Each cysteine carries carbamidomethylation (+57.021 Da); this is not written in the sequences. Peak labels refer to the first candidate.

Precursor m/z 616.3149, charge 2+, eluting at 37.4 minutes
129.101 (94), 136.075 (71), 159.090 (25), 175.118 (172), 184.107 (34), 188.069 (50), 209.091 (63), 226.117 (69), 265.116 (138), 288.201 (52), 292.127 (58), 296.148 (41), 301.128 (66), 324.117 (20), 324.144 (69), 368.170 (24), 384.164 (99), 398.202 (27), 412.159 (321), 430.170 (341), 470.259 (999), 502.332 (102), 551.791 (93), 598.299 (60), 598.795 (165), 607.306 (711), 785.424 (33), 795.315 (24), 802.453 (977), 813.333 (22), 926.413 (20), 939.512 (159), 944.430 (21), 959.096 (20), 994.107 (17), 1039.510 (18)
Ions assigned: 175.118 y1, 288.201 y2, 502.332 y4, 802.453 y6, 939.512 y7, 470.259 y7++, 551.791 y8++, 430.170 b3, 944.430 b7, 785.424 y6-NH3, 412.159 b3-H2O, 813.333 b6-H2O, 926.413 b7-H2O, 265.116 a2, 607.306 precursor-H2O++, 296.148 HW-CO internal, 301.128 YH internal, 324.144 HW internal, 136.075 Imm-Y, 159.090 Imm-W
Rank 1: EYHWNTLLR (99%)
Modified residues: none
Calculated monoisotopic mass: 1230.6146 Da
Intensity explained: 84%
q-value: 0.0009
Measured neutral mass: 1230.615 Da

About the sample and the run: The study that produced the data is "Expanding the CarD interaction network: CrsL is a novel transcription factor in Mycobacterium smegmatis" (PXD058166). Sampled organism(s): Mycolicibacterium smegmatis. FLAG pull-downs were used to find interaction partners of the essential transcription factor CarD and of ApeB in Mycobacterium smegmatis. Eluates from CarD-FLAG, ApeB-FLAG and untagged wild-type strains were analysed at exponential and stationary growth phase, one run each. Sample conditions: material: cells; genotype: CarD-FLAG; treatment: anhydrotetracycline induction; dose: 1 ng/mL anhydrotetracycline; time: stationary phase (24 h); medium: Middlebrook 7H9 with 0.2% glycerol and 0.05% Tween 80; extract: anti-FLAG immunoprecipitation eluate. Digestion: trypsin. MS2 spectra: HCD, acquired on Orbitrap Fusion Lumos.